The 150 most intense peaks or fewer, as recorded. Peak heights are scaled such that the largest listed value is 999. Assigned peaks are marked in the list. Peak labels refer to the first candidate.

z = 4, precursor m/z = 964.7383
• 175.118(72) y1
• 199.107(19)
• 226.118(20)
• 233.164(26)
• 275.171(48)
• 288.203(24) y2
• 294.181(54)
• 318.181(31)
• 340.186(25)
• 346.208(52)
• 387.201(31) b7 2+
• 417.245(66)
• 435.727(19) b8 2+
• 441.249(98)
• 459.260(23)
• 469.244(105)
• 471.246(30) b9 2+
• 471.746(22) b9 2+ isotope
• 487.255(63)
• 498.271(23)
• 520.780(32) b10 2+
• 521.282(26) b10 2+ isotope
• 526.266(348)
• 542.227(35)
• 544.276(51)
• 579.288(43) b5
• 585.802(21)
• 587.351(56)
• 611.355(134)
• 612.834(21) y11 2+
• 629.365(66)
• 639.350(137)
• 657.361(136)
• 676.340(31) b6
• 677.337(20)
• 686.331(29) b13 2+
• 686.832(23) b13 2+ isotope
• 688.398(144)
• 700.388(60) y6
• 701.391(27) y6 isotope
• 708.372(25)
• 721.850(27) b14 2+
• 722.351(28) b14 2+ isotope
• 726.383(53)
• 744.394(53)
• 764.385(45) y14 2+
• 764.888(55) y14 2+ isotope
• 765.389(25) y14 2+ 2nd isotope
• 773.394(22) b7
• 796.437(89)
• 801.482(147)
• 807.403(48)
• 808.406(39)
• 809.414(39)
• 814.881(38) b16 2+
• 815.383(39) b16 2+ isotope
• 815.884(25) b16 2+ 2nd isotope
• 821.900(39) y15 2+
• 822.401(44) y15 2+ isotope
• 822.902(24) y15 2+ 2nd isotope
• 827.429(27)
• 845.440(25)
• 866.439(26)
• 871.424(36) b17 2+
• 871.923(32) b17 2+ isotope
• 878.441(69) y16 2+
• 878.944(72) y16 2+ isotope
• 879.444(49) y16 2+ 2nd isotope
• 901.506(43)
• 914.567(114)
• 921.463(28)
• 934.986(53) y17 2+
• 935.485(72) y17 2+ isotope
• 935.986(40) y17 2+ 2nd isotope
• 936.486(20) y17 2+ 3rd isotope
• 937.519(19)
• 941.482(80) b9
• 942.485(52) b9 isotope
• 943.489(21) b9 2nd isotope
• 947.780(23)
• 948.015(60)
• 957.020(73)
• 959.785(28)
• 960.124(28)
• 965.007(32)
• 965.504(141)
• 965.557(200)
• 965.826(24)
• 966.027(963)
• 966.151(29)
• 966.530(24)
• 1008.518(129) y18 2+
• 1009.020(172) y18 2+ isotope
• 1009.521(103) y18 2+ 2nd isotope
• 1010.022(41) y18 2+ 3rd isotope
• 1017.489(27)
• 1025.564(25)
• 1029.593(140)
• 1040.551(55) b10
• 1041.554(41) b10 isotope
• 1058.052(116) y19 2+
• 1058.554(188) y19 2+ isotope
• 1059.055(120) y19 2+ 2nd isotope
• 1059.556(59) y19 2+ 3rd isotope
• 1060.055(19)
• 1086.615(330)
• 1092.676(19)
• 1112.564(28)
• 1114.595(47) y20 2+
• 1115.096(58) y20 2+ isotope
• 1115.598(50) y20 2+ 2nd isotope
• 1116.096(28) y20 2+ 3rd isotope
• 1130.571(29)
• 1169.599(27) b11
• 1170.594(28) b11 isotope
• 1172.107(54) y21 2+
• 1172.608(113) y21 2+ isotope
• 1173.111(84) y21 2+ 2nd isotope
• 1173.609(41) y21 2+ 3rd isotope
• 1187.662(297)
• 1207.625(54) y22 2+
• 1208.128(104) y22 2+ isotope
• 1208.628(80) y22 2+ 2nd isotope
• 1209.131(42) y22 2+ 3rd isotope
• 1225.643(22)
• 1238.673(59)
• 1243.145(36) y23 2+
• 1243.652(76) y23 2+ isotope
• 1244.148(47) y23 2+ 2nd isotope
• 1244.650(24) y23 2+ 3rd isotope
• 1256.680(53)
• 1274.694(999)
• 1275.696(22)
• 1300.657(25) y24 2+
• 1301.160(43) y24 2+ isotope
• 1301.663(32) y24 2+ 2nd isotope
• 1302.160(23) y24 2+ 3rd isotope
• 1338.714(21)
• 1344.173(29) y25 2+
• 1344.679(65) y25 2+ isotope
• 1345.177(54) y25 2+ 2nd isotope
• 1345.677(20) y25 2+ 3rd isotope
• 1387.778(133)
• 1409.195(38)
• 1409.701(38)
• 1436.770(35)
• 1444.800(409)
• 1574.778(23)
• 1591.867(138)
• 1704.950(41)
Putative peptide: ASTRYPPPAVESDAADIVFLIDSSEGVRPDGFAHIR, very high
Elemental formula: C171H263N47O55
Theoretical neutral mass: 3854.9228 Da
Precursor error: +0.3 ppm
Taxon: Homo sapiens
Residues the ladder does not order: A1-Y5, S23-E25, G26-D30, G31-H34

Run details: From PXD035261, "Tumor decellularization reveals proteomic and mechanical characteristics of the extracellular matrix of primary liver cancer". The sample was taken from Homo sapiens. enzyme=trypsin. Recorded with HCD fragmentation (instrument: Orbitrap Fusion Lumos).